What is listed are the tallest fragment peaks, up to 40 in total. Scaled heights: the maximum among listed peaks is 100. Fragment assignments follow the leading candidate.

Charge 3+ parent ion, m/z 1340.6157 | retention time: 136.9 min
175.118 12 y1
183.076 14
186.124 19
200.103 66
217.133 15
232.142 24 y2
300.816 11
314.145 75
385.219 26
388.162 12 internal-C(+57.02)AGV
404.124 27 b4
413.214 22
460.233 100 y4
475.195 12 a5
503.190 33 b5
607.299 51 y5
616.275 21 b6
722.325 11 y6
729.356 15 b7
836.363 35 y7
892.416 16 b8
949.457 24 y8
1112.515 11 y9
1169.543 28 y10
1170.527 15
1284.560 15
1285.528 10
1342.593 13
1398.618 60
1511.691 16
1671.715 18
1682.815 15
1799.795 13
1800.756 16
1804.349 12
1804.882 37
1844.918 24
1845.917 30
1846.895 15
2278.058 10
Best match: DC(+57.02)AGVILYTAEC(+57.02)ATQVALDGIQC(+57.02)LGGNGYINDFPMGR (prob. 0.90)
Modified residues: carbamidomethylation on C2, carbamidomethylation on C12 and carbamidomethylation on C23 | Molecular formula: C171H267N47O57S4 | Calculated mass: 4018.8322 Da | Share of listed intensity explained: 43% | Backbone bonds with an ion: 14 of 36 | Protein match: Isovaleryl-CoA dehydrogenase, mitochondrial (Ivd, P12007) | Neutral mass: 4018.825 Da

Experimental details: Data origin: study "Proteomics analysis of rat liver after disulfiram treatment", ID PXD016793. The biological material was derived from Rattus norvegicus. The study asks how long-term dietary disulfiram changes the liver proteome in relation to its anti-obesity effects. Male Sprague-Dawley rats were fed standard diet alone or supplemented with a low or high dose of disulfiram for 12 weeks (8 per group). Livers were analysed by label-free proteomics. Sample conditions: strain: Sprague-Dawley; material: liver; treatment: disulfiram; dose: 100 mg/kg body weight; medium: standard diet; time: 12 weeks. Protease used: trypsin. MS2 spectra: HCD, acquired on Q Exactive.